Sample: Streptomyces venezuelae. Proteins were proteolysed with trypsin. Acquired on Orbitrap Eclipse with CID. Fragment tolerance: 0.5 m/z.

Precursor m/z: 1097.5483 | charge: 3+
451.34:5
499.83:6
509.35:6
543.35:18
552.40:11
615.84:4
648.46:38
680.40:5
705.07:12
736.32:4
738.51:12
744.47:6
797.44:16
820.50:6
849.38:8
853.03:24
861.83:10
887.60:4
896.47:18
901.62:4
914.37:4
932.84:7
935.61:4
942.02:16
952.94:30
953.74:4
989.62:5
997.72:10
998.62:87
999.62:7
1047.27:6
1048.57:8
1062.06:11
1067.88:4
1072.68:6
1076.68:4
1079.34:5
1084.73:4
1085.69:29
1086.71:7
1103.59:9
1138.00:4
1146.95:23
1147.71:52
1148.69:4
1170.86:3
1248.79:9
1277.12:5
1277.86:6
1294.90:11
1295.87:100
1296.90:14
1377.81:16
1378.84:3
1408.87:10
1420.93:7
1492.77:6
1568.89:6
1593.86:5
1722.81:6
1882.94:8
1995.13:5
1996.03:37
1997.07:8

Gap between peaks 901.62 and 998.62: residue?
The separation is 97.00, consistent with proline (P) at residue mass 97.05.

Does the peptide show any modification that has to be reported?
Yep: a TMTpro tag on the N-terminus, oxidation on M2, carbamidomethylation on C14 and a TMTpro tag on K24.

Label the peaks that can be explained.
499.83	y6^2
509.35	b2
543.35	y7^2
552.40	y2
648.46	y9^2
705.07	y10^2
738.51	y4
797.44	b12^2
820.50	b5
853.03	b13-H2O^2
861.83	b13^2
901.62	y5
935.61	b6
942.02	b14^2
989.62	b15-H2O^2
998.62	y6
999.62	y6+i
1047.27	b16^2
1048.57	b7
1072.68	y16^2
1085.69	y7
1086.71	y7+i
1103.59	b17^2
1146.95	b18^2
1147.71	b8
1148.69	b8+i
1248.79	b9
1295.87	y9
1296.90	y9+i
1377.81	b10
1378.84	b10+i
1408.87	y10
1420.93	b23^2
1492.77	b11
1568.89	y11
1593.86	b12
1722.81	b13
1882.94	b14
1996.03	b15
1997.07	b15+i

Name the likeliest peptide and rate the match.
[+304.2071]-GM[+15.9949]PDVDLVTEDTEC[+57.0215]LPLSPYGETK[+304.2071], 99%

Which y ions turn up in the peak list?
y2, y4, y5, y6, y7, y9, y10, y11 and y16.

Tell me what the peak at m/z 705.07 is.
m/z 705.07 is y10^2: the last 10 residues (LPLSPYGETK), charge 2+.

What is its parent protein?
UDP-glucose 4-epimerase (galE, A0A5P2AVK3), residues 122 to 145.

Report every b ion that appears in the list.
b2, b5, b6, b7, b8, b9, b10, b11, b12, b13, b14, b15, b16, b17, b18 and b23.